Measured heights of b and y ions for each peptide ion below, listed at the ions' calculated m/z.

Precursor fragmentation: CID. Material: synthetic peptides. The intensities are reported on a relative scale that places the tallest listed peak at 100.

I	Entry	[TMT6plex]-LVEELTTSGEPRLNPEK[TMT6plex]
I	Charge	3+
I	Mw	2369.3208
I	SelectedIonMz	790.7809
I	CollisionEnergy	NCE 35
1557.843  1 "y12+"; 1355.748  1 "y10+"; 1288.683  36 "b10+"; 1268.716  1 "y9+"; 1159.641  3 "b9+"; 1102.619  3 "b8+"
1082.652  7 "y7+"; 1015.587  17 "b7+"; 1014.544  39 "y16++"; 998.033  13 "b16++"; 985.599  2 "y6+"; 965.010  28 "y15++"
914.540  7 "b6+"; 900.489  20 "y14++"; 884.986  5 "b14++"; 835.967  24 "y13++"; 829.498  9 "y5+"; 827.964  3 "b13++"
813.492  14 "b5+"; 779.425  10 "y12++"; 771.422  9 "b12++"; 728.901  10 "y11++"; 716.414  8 "y4+"; 700.408  20 "b4+"
678.378  7 "y10++"; 634.862  3 "y9++"; 606.351  1 "y8++"; 602.371  25 "y3+"; 571.365  12 "b3+"; 541.830  100 "y7++"
505.318  2 "y2+"; 442.323  9 "b2+"; 376.276  14 "y1+"; 343.254  12 "b1+"

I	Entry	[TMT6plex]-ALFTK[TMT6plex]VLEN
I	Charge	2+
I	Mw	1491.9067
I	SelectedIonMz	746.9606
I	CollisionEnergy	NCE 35
1192.714  11 "y8+"; 1118.734  3 "b6+"; 1079.630  11 "y7+"; 1019.665  2 "b5+"; 932.561  8 "y6+"; 831.514  5 "y5+"
680.934  100 "b8++"; 662.407  9 "b4+"; 616.413  45 "b7++"; 596.861  6 "y8++"; 561.360  11 "b3+"; 559.871  51 "b6++"
510.336  26 "b5++"; 474.256  2 "y4+"; 416.260  1 "y5++"; 414.291  13 "b2+"; 301.207  11 "b1+"

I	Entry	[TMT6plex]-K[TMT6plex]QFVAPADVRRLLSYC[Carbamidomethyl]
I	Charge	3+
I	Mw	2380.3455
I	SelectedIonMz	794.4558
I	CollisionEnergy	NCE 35
1349.699  1 "y11+"; 1315.777  38 "b8+"; 1200.750  2 "b7+"; 1102.159  1 "b15++"; 1066.583  6 "y8+"; 1032.661  11 "b5+"
1020.628  1 "b14++"; 961.624  9 "b4+"; 920.570  2 "b12++"; 897.970  4 "y15++"; 864.028  2 "b11++"; 862.555  4 "b3+"
833.940  2 "y14++"; 811.413  4 "y6+"; 785.977  2 "b10++"; 760.406  3 "y13++"; 715.487  5 "b2+"; 710.872  5 "y12++"
707.927  2 "b9++"; 675.353  8 "y11++"; 658.392  17 "b8++"; 655.312  2 "y5+"; 600.879  3 "b7++"; 591.308  3 "y9++"
587.428  6 "b1+"; 565.360  1 "b6++"; 542.228  1 "y4+"; 533.795  100 "y8++"; 516.834  14 "b5++"; 484.261  1 "y7++"
481.315  18 "b4++"; 431.781  15 "b3++"; 429.144  1 "y3+"; 358.247  4 "b2++"; 342.112  2 "y2+"; 294.218  1 "b1++"

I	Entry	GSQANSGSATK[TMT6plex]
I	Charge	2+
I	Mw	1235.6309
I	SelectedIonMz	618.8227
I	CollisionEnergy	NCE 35
964.526  22 "y8+"; 893.489  44 "y7+"; 861.370  19 "b10+"; 779.446  59 "y6+"; 760.322  19 "b9+"; 692.414  66 "y5+"
689.285  12 "b8+"; 635.393  47 "y4+"; 602.253  28 "b7+"; 590.312  19 "y10++"; 548.361  81 "y3+"; 546.796  41 "y9++"
545.231  44 "b6+"; 482.767  31 "y8++"; 477.323  78 "y2+"; 458.199  16 "b5+"; 376.276  100 "y1+"; 344.156  28 "b4+"
273.119  9 "b3+"